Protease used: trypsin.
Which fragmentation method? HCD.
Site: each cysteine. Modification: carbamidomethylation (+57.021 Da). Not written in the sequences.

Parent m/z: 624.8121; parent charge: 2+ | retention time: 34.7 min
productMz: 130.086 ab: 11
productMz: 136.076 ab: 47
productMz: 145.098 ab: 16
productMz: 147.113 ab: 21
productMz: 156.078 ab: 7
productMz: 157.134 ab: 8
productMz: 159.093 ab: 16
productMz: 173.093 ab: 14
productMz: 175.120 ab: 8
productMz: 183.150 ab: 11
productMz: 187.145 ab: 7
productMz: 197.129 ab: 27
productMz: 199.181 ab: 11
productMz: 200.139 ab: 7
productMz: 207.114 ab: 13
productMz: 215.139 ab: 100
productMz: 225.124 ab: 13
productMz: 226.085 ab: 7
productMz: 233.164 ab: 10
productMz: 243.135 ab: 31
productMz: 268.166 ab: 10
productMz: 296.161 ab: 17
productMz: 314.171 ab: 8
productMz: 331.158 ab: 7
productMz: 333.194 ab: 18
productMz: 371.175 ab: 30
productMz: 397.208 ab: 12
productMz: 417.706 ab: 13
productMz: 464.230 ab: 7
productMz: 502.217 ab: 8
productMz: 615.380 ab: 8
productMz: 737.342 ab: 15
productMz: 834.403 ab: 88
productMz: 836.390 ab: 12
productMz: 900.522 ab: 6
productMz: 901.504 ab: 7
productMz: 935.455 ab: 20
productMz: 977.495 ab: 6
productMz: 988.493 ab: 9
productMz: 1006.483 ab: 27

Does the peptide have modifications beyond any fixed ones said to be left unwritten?
Negative.

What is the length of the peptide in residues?
A total of 10 residues.

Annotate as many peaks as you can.
147.113 is y(1) | 333.194 is y(2) | 464.230 is y(3) | 737.342 is y(5) | 834.403 is y(6) | 417.706 is y(6) 2+ | 935.455 is y(7) | 1006.483 is y(8) | 243.135 is b(2) | 314.171 is b(3) | 130.086 is y(1)-NH3 | 988.493 is y(8)-H2O | 225.124 is b(2)-H2O | 296.161 is b(3)-H2O | 397.208 is b(4)-H2O | 215.139 is a(2) | 145.098 is int(AT-CO) | 173.093 is int(AT) | 371.175 is int(PLC) | 502.217 is int(PLCM) | 159.093 is immonium W

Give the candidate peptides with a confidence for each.
ELATPLCMWK 99%

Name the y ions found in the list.
y1, y2, y3, y5, y6, y7 and y8.